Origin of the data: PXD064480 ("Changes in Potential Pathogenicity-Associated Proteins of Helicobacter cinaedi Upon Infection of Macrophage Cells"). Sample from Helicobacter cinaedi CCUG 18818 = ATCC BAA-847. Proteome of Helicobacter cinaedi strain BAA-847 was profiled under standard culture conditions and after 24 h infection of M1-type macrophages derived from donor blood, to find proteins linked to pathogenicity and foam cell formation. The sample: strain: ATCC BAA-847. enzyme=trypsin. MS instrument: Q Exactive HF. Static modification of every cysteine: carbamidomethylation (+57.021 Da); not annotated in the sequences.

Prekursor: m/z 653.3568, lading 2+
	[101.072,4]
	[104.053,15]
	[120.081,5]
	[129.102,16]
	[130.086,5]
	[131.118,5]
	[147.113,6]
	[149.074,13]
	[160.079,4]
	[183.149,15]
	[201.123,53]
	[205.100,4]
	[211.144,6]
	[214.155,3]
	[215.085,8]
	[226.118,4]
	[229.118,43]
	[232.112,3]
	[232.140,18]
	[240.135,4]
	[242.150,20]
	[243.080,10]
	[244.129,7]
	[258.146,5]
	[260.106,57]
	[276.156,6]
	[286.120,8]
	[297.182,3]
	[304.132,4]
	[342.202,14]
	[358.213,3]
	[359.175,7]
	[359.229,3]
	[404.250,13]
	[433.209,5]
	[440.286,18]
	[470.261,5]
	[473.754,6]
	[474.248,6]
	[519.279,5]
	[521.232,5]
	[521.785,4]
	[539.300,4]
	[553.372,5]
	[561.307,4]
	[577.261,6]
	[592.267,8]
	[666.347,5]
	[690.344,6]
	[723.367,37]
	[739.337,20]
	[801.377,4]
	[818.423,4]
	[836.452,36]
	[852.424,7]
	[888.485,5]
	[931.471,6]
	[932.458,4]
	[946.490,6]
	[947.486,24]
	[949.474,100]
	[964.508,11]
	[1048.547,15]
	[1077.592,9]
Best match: DLLQLGFDKEK
Reliability: 99%
Not ruled out: none found
PTMs: none; Precursor mass error: +1.1 ppm; Intensity explained: 42%; Backbone bonds with an ion: 9 of 10; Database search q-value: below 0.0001; Precursor neutral mass: 1304.699 Da; Order taken from the database: D1-L2
Labelled peaks: 101.07: imm Q; 120.08: imm F; 129.10: y1-H2O; 130.09: y1-NH3; 147.11: y1; 201.12: a2; 229.12: b2; 258.15: y2-H2O; 276.16: y2; 342.20: b3; 404.25: y3; 433.21: int(LGFD); 470.26: b4; 473.75: y8-H2O 2+; 474.25: y8-NH3 2+; 519.28: y4; 539.30: y9 2+; 666.35: y5; 723.37: y6; 836.45: y7; 947.49: y8-NH3; 964.51: y8; 1077.59: y9
Apparently also in the isolation window: MQVPIFASSDGR, 2+, precursor 654.32. Ions: 232.14: y2; 260.11: b2; 359.18: b3; 521.23: y5; 592.27: y6; 739.34: y7; 852.42: y8; 949.47: y9; 1048.55: y10